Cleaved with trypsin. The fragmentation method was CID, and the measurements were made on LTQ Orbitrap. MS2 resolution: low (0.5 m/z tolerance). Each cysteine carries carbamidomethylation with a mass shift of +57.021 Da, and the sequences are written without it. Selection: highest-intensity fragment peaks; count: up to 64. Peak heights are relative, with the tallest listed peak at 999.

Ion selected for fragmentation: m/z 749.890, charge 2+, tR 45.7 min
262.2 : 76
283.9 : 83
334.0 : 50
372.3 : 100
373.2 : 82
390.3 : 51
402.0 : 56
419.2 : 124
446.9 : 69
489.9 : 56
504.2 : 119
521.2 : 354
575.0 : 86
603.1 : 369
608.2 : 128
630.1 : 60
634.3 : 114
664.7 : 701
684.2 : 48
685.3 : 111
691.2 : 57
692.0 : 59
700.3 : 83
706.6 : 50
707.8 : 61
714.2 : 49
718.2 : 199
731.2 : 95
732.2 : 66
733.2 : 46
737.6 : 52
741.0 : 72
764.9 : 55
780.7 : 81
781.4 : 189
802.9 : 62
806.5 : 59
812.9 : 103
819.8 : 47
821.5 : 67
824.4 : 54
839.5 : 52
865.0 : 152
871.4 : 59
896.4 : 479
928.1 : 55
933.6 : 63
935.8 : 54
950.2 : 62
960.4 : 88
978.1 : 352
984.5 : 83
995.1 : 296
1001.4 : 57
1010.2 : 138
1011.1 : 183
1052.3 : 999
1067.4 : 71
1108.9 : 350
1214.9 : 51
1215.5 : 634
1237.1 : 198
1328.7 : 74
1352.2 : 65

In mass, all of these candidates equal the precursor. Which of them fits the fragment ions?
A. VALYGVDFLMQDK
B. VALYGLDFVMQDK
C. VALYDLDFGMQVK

The answer is VALYGVDFLMQDK, option A.

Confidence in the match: near certain, 99%
Ions assigned: 262.2 is y2+, 283.9 is b3+, 419.2 is a4+, 504.2 is b5+, 521.2 is y4+, 603.1 is b6+, 608.2 is y10++, 634.3 is y5+, 664.7 is y11++, 700.3 is b7-H2O+ or y12++, 718.2 is b7+, 741.0 is p-H2O++, 781.4 is y6+, 896.4 is y7+, 960.4 is b9-H2O+, 995.1 is y8+, 1052.3 is y9+, 1215.5 is y10+